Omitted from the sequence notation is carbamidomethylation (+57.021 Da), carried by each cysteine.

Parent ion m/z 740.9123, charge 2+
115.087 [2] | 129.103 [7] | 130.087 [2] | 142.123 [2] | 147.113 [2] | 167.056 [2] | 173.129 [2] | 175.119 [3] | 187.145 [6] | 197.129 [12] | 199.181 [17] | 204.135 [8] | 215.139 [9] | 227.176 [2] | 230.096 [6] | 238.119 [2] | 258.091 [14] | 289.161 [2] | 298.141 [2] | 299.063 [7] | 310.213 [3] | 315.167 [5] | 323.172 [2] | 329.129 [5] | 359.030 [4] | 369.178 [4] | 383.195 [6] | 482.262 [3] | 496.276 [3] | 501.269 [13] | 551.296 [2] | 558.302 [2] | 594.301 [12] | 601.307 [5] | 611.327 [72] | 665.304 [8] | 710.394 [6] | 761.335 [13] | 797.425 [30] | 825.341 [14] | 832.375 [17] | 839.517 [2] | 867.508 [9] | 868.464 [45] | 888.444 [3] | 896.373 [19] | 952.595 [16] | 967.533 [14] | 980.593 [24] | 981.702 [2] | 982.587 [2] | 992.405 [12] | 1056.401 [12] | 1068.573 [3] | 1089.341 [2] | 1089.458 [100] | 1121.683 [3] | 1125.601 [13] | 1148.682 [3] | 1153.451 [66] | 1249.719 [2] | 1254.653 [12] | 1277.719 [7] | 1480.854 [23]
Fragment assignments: 175.119 y1 | 199.181 a2 | 227.176 b2 | 289.161 y3 | 323.172 internal PPQ | 496.276 b5-H2O | 594.301 y6-NH3 | 611.327 y6 | 710.394 y7 | 797.425 y8 | 868.464 y9 | 1068.573 y11 | 1125.601 y12 | 1254.653 y13
Suggested sequence: IIEGTVASVPPQGGR (tentative) / LIEGTVASVPPQGGR (tentative)

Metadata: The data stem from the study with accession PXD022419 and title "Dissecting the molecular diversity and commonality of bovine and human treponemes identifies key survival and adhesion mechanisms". Sample details: organism: Treponema phagedenis; material: cell pellet. The proteins had been digested by trypsin. The peptides were measured on Q Exactive.